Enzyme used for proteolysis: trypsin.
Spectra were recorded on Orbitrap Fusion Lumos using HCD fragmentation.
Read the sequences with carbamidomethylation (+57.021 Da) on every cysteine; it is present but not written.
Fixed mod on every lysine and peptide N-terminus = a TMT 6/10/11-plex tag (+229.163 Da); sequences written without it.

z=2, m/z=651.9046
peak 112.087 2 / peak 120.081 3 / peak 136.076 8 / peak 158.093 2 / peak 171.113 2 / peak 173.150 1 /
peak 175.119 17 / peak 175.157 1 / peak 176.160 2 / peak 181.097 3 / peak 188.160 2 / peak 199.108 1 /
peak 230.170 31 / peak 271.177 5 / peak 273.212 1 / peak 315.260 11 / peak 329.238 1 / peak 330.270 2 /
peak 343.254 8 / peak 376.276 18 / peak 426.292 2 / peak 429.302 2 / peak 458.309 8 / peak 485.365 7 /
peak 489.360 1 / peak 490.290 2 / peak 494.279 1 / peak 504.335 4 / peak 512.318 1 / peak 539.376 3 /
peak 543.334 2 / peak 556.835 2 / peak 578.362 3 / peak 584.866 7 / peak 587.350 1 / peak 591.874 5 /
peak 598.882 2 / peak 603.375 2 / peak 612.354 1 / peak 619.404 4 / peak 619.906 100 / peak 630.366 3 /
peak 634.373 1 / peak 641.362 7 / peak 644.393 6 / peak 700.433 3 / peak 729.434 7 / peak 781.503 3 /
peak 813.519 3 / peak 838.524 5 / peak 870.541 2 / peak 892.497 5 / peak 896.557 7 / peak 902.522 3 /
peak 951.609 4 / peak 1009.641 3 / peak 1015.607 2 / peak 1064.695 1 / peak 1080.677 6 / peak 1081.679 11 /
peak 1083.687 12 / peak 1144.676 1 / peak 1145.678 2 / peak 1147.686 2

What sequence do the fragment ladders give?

The neutral mass of the precursor (m/z 651.9046, 2+) is 1301.795 Da.

The y-ion series, read from the C-terminus, with a start of 19.018 (water plus a proton):
y1 175.119: +156.101 = R
y ion 458.309: +283.190 = residues not identified by this step
y ion 587.350: +129.041 = E
y ion 700.433: +113.083 = L/I
y ion 813.519: +113.086 = L/I
Delta (MH+ - last y): 489.28 = a gap (could be L/I + M(+15.99), or P + Y, after taking off the terminal +229.16, in either order)

b ladder as read from the N-terminus, with a proton (1.007) as the base:
b1 343.254: +342.247 = L/I with the terminal +229.16
b2 490.290: +147.036 = M(+15.99)
b3 603.375: +113.085 = L/I
b ion 902.522: +299.147 = a gap (could be L/I + W, in either order)
b ion 1015.607: +113.085 = L/I
Going from the last b ion to the whole peptide (MH+ minus water): 269.18 = a gap (could be L/I + R, in either order)

b 902.522 plus y 458.309 differs from the neutral mass plus two protons by 57.02 = G
b 1015.607 plus y 175.119 differs from the neutral mass plus two protons by 113.08 = L/I

LM(ox)ILEGLLR, calculated mass 1301.794 Da, is the peptide that was matched. Note that the steps do not separate L from I.

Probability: 99%
Peak assignments:
  112.087 immonium R-NH3
  158.093 y1-NH3
  175.119 y1
  230.170 tag ion
  271.177 y2-NH3
  315.260 a1
  343.254 b1
  426.292 b2-CH4SO
  458.309 y4
  490.290 b2
  539.376 b3-CH4SO
  587.350 y5
  603.375 b3
  619.906 precursor-CH4SO^2
  700.433 y6
  781.503 b5-CH4SO
  813.519 y7
  838.524 b6-CH4SO
  896.557 y8-CH4SO
  902.522 b6
  951.609 b7-CH4SO
  1015.607 b7
  1064.695 b8-CH4SO